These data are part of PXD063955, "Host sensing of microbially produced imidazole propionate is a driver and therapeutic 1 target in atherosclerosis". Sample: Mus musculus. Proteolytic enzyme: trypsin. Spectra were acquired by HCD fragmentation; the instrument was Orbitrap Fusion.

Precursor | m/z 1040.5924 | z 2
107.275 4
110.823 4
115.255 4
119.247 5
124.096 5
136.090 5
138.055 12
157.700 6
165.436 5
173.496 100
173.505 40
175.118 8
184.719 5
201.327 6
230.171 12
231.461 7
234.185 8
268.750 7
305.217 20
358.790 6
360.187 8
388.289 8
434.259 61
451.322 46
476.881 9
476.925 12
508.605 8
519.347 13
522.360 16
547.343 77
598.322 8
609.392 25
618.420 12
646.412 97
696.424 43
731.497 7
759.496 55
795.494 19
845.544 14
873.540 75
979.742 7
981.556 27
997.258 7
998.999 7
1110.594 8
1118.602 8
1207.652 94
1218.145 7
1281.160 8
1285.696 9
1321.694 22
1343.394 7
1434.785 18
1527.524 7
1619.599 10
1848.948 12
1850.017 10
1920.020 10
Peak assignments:
* 451.322 = y1
* 522.360 = y2
* 609.392 = y3
* 696.424 = y4
* 795.494 = y5
* 981.556 = y7
* 1110.594 = y8
* 1207.652 = y9
* 1321.694 = y10
* 1434.785 = y11
* 434.259 = b1
* 547.343 = b2
* 646.412 = b3
* 759.496 = b4
* 873.540 = b5
* 1285.696 = b9
* 519.347 = a2
* 618.420 = a3
* 731.497 = a4
* 845.544 = a5
* 305.217 = intact tag
Match: (tmtpro)-ELVLNPEGEVSSAK(tmtpro) (very high, 99%)
PTMs: a TMTpro tag on the N-terminus and a TMTpro tag on K14
Precursor error: -0.3 ppm
Backbone bonds with an ion: 12 of 13
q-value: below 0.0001
Measured neutral mass: 2079.170 Da
Order not fixed by the main ion series: G8-E9